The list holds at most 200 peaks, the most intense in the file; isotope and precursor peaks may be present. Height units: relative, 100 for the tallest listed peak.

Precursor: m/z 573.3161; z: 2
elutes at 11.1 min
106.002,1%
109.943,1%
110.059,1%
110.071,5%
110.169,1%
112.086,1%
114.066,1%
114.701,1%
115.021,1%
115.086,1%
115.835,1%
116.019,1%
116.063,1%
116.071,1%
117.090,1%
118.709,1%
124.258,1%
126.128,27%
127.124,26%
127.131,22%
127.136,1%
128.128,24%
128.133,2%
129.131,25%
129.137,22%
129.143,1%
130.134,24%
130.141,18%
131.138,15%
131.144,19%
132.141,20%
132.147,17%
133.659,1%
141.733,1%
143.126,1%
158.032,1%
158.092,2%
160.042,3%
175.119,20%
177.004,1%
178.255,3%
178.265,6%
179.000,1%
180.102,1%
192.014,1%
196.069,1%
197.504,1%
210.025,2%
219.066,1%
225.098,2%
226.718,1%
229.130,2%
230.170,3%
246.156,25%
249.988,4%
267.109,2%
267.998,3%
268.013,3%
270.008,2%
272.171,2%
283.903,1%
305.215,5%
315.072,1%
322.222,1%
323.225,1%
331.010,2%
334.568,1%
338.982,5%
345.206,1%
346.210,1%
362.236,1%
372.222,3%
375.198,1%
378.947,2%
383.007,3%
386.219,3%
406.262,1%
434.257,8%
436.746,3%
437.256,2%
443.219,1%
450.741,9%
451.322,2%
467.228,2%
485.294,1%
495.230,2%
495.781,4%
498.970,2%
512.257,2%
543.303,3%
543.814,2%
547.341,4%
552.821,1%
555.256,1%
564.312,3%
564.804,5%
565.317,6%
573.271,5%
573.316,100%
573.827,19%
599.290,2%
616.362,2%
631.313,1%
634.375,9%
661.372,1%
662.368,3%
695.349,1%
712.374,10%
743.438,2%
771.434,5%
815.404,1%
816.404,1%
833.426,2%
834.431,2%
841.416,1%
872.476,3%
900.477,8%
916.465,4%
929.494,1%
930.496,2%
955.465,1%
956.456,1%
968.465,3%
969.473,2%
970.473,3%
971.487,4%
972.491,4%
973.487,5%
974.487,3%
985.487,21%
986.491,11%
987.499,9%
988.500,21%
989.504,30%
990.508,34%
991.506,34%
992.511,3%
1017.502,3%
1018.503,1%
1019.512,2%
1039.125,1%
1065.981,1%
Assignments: precursor++ = 573.316, reporter ion = 126.128, reporter ion = 127.124, y2 = 246.156, reporter ion = 129.131, reporter ion = 128.128, reporter ion = 130.134, reporter ion = 129.137, reporter ion = 127.131, reporter ion = 132.141, y1 = 175.119, reporter ion = 131.144, reporter ion = 130.141, reporter ion = 132.147, reporter ion = 131.138, y6 = 712.374, b3 = 634.375, b5++ = 450.741, b5 = 900.477, b1 = 434.257, immonium H = 110.071, precursor-NH3++ = 564.804, whole tag = 305.215, b4 = 771.434, b2 = 547.341, b4++ = 386.219, a5 = 872.476, precursor-H2O++ = 564.312, a4 = 743.438, y1-NH3 = 158.092, y5 = 599.290, y2-NH3 = 229.130, b3-H2O = 616.362, y4 = 512.257, y4-NH3 = 495.230, reporter ion = 128.133, int. LSHE = 467.228, y6-NH3 = 695.349, a1 = 406.262, immonium R-NH3 = 112.086, y3 = 375.198, reporter ion = 127.136, reporter ion = 129.143
Best candidate: [+304.2071]-ELSHEAR (very strong)
Modifications: a TMTpro tag on the N-terminus | Monoisotopic mass: 1144.6161 Da | Matched intensity: 59% | Cleavages seen: 6 of 6 | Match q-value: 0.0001 | From protein: Myosin-binding protein C, cardiac-type (Mybpc3, O70468) | Protein's organism: Mus musculus | Observed mass: 1144.618 Da

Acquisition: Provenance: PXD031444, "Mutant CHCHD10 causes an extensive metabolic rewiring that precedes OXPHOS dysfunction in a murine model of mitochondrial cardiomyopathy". Sampled organism(s): Mus musculus. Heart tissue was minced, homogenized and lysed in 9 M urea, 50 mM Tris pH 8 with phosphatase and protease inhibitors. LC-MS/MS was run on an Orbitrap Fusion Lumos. Sample conditions: material: heart. Protease for the digest: trypsin. Mass spectrometer Orbitrap Fusion Lumos, fragmentation HCD.